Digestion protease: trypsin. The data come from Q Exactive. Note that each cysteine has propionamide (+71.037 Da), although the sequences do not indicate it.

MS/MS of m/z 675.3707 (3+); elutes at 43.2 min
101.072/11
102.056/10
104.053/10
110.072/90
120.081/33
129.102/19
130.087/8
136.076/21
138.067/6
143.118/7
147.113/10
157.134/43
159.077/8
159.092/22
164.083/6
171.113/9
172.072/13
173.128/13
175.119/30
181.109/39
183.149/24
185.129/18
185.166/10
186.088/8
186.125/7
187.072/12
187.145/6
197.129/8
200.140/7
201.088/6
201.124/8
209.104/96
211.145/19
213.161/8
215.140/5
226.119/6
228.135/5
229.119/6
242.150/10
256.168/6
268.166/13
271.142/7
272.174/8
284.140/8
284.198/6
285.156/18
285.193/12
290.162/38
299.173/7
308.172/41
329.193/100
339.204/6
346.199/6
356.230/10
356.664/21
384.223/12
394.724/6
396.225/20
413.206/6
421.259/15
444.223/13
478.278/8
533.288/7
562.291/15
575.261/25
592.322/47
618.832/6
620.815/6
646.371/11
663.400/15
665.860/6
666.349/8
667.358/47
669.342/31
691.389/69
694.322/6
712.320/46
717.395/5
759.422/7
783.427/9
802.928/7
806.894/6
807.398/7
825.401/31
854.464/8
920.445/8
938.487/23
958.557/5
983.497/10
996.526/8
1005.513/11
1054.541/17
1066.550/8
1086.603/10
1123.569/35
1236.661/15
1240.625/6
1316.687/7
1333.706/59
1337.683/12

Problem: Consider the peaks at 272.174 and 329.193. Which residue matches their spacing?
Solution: A residue mass of 57.021, that of glycine (G), matches the observed gap of 57.019.

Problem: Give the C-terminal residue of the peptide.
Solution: R, that is, arginine.

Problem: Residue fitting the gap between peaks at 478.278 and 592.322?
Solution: Here the gap is 114.044, a match for asparagine (N) with its residue mass of 114.043.

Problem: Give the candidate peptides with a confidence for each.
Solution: HAVIGNVPLGQLLHMDGPR (99%)

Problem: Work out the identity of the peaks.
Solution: 175.12 -> y1; 272.17 -> y2; 329.19 -> y3; 444.22 -> y4; 575.26 -> y5; 712.32 -> y6; 356.66 -> y6^2; 825.40 -> y7; 413.21 -> y7^2; 938.49 -> y8; 1066.55 -> y9; 1123.57 -> y10; 562.29 -> y10^2; 1236.66 -> y11; 618.83 -> y11^2; 1333.71 -> y12; 667.36 -> y12^2; 209.10 -> b2; 308.17 -> b3; 421.26 -> b4; 478.28 -> b5; 592.32 -> b6; 691.39 -> b7; 346.20 -> b7^2; 394.72 -> b8^2; 958.56 -> b10; 1086.60 -> b11; 807.40 -> y7-H2O; 1316.69 -> y12-NH3; 290.16 -> b3-H2O; 181.11 -> a2; 143.12 -> internal AV-CO; 171.11 -> internal AV; 172.07 -> internal GN; 183.15 -> internal PL-CO; 185.17 -> internal VI-CO; 186.09 -> internal GQ; 197.13 -> internal VP; 211.15 -> internal PL; 213.16 -> internal VI; 242.15 -> internal QL; 268.17 -> internal PLG; 271.14 -> internal GNV; 284.20 -> internal AVI; 285.16 -> internal IGN; 299.17 -> internal LGQ; 384.22 -> internal VIGN; 396.23 -> internal PLGQ; 101.07 -> immonium Q; 104.05 -> immonium M; 110.07 -> immonium H

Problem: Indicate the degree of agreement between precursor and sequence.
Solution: The calculated m/z comes out at 675.3668, for an error of +5.8 ppm.

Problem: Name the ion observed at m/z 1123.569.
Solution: m/z 1123.569 represents y10, namely the last 10 residues (GQLLHMDGPR), charge 1+.

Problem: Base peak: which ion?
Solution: The m/z 329.193 peak is y3, meaning the last 3 residues (GPR), charge 1+.

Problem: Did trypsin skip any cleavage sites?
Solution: No.